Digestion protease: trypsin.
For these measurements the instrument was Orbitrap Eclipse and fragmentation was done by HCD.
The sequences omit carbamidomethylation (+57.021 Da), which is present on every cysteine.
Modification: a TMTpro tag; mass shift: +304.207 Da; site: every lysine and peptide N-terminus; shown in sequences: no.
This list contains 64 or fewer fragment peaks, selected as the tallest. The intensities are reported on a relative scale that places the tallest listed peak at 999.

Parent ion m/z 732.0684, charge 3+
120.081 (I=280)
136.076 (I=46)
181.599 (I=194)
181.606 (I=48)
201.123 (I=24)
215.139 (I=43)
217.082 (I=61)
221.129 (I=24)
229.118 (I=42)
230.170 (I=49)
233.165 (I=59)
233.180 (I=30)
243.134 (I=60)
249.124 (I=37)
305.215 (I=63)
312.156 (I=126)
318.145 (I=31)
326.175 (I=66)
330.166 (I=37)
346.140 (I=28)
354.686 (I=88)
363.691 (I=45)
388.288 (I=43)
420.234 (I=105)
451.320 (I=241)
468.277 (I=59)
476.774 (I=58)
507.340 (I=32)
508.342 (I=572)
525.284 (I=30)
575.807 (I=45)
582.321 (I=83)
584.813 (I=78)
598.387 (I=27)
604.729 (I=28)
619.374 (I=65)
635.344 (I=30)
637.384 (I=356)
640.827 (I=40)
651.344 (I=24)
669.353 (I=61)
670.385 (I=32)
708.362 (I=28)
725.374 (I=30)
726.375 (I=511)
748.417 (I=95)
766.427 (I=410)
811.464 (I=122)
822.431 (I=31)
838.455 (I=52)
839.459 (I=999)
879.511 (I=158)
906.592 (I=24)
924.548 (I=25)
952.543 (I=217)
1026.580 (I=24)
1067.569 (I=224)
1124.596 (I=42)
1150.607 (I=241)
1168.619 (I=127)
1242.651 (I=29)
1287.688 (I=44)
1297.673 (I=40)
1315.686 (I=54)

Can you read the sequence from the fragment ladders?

The precursor ion (m/z 732.0684, charge 3+) has a neutral mass of 2193.183 Da.

y series | from C-terminus | start H2O + H+ (19.018):
y1 451.320: +432.302 = K(+304.21)
y2 508.342: +57.022 = G
y3 637.384: +129.042 = E
y4 766.427: +129.043 = E
y5 879.511: +113.084 = L/I
y6 1026.580: +147.069 = F
y8 1242.651: +216.071 = a gap (could be D + T, or E + S, in either order)
Gap from the last y ion to MH+: 951.54 = a stretch of undetermined residues

Stepping through the b ions from the N-terminus, beginning from a proton (1.007):
b1 468.277: +467.270 = Y with the terminal +304.21
b2 582.321: +114.044 = N
b3 669.353: +87.032 = S
b4 726.375: +57.022 = G
b5 839.459: +113.084 = L/I
b6 952.543: +113.084 = L/I
b7 1067.569: +115.026 = D
b8 1168.619: +101.050 = T
b9 1315.686: +147.067 = F

The matched peptide reads YNSGLLDTFIEEGK and has a calculated mass of 2193.181 Da. Caveat: nothing in these steps tells L from I.

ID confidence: 99%
Labelled peaks: 451.32 y1, 508.34 y2, 637.38 y3, 766.43 y4, 879.51 y5, 1026.58 y6, 1242.65 y8, 468.28 b1, 582.32 b2, 669.35 b3, 726.38 b4, 839.46 b5, 952.54 b6, 1067.57 b7, 1168.62 b8, 1315.69 b9, 619.37 y3-H2O, 748.42 y4-H2O, 651.34 b3-H2O, 708.36 b4-H2O, 822.43 b5-NH3, 1150.61 b8-H2O, 1297.67 b9-H2O, 811.46 a5, 924.55 a6, 1287.69 a9, 201.12 internal LD-CO, 215.14 internal IE-CO, 217.08 internal DT, 221.13 internal TF-CO, 229.12 internal LD, 243.13 internal IE, 249.12 internal TF, 312.16 internal LDT-H2O, 330.17 internal LDT, 120.08 immonium F, 136.08 immonium Y, 305.22 tag ion